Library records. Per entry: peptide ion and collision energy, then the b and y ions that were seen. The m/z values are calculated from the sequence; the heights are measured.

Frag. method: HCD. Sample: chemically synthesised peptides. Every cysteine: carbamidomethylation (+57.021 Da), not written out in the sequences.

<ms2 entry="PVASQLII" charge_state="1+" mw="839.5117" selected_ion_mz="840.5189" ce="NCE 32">
<masses>197.1284 268.1656 355.1976 483.2562 596.3402 709.4243</masses>
<heights>47 72 35 67 100 22</heights>
<annotation>"b2" "b3" "b4" "b5" "b6" "b7"</annotation>
</ms2>

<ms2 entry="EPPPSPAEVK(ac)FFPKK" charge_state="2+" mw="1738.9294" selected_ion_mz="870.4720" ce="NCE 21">
<masses>147.1128 227.1026 324.1554 372.2605 519.3289 666.3973 708.8979 757.4243 805.9507 836.5029 935.5713 1232.7037 1319.7358 1416.7886 1513.8413</masses>
<heights>2 7 2 14 6 2 2 100 31 2 2 18 2 10 11</heights>
<annotation>"y1" "b2" "b3" "y3" "y4" "y5" "y12^2" "y13^2" "y14^2" "y6" "y7" "y10" "y11" "y12" "y13"</annotation>
</ms2>

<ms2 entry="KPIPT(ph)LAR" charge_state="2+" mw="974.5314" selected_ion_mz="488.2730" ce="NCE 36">
<masses>175.1190 226.1550 246.1561 319.1571 339.2391 359.2401 637.3069 847.4437</masses>
<heights>100 55 16 21 83 35 16 23</heights>
<annotation>"y1" "b2" "y2" "y5^2" "b3" "y3" "y5" "y7"</annotation>
</ms2>

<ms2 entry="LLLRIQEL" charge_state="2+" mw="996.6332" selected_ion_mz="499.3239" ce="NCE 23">
<masses>132.1019 227.1754 261.1445 369.2552 433.7766 496.3606 609.4446 658.3882 737.5032 771.4723 866.5458 884.5564</masses>
<heights>42 45 9 4 24 5 8 11 43 100 45 18</heights>
<annotation>"y1" "b2" "y2" "b6^2" "b7^2" "b4" "b5" "y5" "b6" "y6" "b7" "y7"</annotation>
</ms2>

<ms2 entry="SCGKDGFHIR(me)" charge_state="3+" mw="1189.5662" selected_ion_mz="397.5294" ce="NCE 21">
<masses>189.1346 220.1424 248.0699 293.6766 302.2187 322.1874 379.7008 439.2776 443.7483 445.1847 472.2591 548.2133 552.2744 605.2348 643.3674 752.3032 758.3944</masses>
<heights>3 11 13 1 10 21 5 10 5 5 100 8 20 1 4 3 8</heights>
<annotation>"y1" "y3^2" "b2" "y4^2" "y2" "y5^2" "y6^2" "y3" "y7^2" "b8^2" "y8^2" "b5" "y9^2" "b6" "y5" "b7" "y6"</annotation>
</ms2>

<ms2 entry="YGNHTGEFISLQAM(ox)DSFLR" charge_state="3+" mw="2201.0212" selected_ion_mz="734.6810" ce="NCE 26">
<masses>175.1190 288.2030 392.6866 428.2051 435.2714 453.6907 472.1939 492.2344 510.2327 522.3035 548.7764 553.7487 573.2416 592.2924 610.2908 637.3304 674.3200 709.8386 759.3057 784.3658 855.4029 906.3741 983.4615 991.4755 1019.4581 1096.5455 1106.4901 1183.5776 1219.5742 1347.6328</masses>
<heights>19 9 6 12 10 16 2 12 11 16 17 27 4 6 4 28 10 8 16 47 100 58 63 3 47 11 30 22 13 6</heights>
<annotation>"y1" "y2" "y6^2" "y7^2" "y3" "b8^2" "b4" "y8^2" "b9^2" "y4" "y9^2" "b10^2" "b5" "y10^2" "b11^2" "y5" "b12^2" "b13^2" "b7" "y6" "y7" "b8" "y8" "y17^2" "b9" "y9" "b10" "y10" "b11" "b12"</annotation>
</ms2>

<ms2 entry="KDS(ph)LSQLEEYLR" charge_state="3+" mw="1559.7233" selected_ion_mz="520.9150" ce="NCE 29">
<masses>175.1190 244.1292 288.2030 355.1794 426.6968 451.2664 524.2116 580.3090 611.2437 709.3515 739.3022 822.4356 852.3863 981.4289</masses>
<heights>28 9 16 4 3 36 3 100 10 97 49 34 16 6</heights>
<annotation>"y1" "b2" "y2" "y5^2" "b7^2" "y3" "b4" "y4" "b5" "y5" "b6" "y6" "b7" "b8"</annotation>
</ms2>

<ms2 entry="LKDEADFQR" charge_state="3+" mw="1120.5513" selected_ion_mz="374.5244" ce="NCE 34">
<masses>175.1190 225.6266 242.1863 243.6316 279.1501 303.1775 357.2133 450.2459 486.2558 504.7409 557.2930 565.2729 636.3100 672.3199 765.3526 880.3795</masses>
<heights>60 7 11 1 1 85 12 100 7 3 3 46 9 4 6 10</heights>
<annotation>"y1" "y3^2" "b2" "b4^2" "b5^2" "y2" "b3" "y3" "b4" "y8^2" "b5" "y4" "y5" "b6" "y6" "y7"</annotation>
</ms2>

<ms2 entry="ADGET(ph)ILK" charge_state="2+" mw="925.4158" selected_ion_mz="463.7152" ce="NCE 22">
<masses>147.1128 187.0713 244.0928 260.1969 370.6831 373.1354 373.2809 428.1966 554.2949 667.2335 683.3375 740.3590 780.3175 855.3859</masses>
<heights>16 47 4 9 5 2 3 15 8 1 6 100 1 36</heights>
<annotation>"y1" "b2" "b3" "y2" "y6^2" "b4" "y3" "y7^2" "y4" "b6" "y5" "y6" "b7" "y7"</annotation>
</ms2>

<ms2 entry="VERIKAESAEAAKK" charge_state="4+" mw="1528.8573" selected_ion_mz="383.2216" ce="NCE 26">
<masses>147.1128 209.1446 275.2078 346.2449 349.2214 352.7005 385.2194 413.7427 417.2820 434.5894 452.7404 457.2587 477.6036 492.7773 498.3035 546.3246 557.2986 626.3984</masses>
<heights>20 60 20 50 20 20 20 20 100 20 20 50 90 80 10 30 40 10</heights>
<annotation>"y1" "y4^2" "y2" "y3" "b6^2" "y7^2" "b3" "b7^2" "y4" "y12^3" "y9^2" "b8^2" "y13^3" "b9^2" "b4" "y5" "b10^2" "b5"</annotation>
</ms2>